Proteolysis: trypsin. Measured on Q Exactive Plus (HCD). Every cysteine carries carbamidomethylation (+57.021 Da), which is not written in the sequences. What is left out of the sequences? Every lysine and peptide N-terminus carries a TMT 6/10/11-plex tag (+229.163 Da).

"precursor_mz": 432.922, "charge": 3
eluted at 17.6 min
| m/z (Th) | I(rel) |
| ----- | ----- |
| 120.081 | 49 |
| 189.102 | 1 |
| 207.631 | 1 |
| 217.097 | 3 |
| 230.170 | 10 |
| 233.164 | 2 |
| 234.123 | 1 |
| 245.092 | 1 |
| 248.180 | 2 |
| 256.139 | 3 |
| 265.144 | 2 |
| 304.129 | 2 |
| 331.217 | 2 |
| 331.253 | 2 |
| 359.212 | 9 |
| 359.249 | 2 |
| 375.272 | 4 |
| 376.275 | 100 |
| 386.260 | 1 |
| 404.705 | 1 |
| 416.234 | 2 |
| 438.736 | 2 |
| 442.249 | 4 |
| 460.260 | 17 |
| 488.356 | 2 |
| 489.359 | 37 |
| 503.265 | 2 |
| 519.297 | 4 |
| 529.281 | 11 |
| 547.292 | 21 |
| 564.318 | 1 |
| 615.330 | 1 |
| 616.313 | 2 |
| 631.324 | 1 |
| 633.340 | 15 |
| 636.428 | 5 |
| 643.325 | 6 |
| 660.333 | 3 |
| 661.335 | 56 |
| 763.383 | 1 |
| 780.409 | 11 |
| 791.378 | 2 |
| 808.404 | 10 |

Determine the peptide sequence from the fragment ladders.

The 3+ precursor ion, m/z 432.922, has neutral mass 1295.744 Da.

y series from the C-terminal end, starting value H2O + H+ (19.018):
y1 376.275: +357.257 = K(+229.16)
y2 489.359: +113.084 = L/I
y3 636.428: +147.069 = F
From the final y ion to the whole peptide (MH+): 660.32 = an unread stretch

b series read N-terminus first; origin at a proton (1.007):
b1 359.212: +358.205 = E with the terminal +229.16
b2 460.260: +101.048 = T
b3 547.292: +87.032 = S
b4 661.335: +114.043 = N
b5 808.404: +147.069 = F
Whole peptide (MH+, less water) minus the last b ion: 470.34 = a gap (could be K(+229.16) + L/I, in either order)

Peptide: ETSNFIK | calculated mass: 1295.749 Da. Note that the steps do not separate L from I.

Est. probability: 0.99
Annotation:
376.275	y1
661.335	b4
120.081	Imm-F
489.359	y2
547.292	b3
460.260	b2
633.340	a4
529.281	b3-H2O
780.409	a5
808.404	b5
230.170	cleaved tag
359.212	b1
643.325	b4-H2O
636.428	y3
519.297	a3
442.249	b2-H2O
331.217	a1
791.378	b5-NH3
359.249	y1-NH3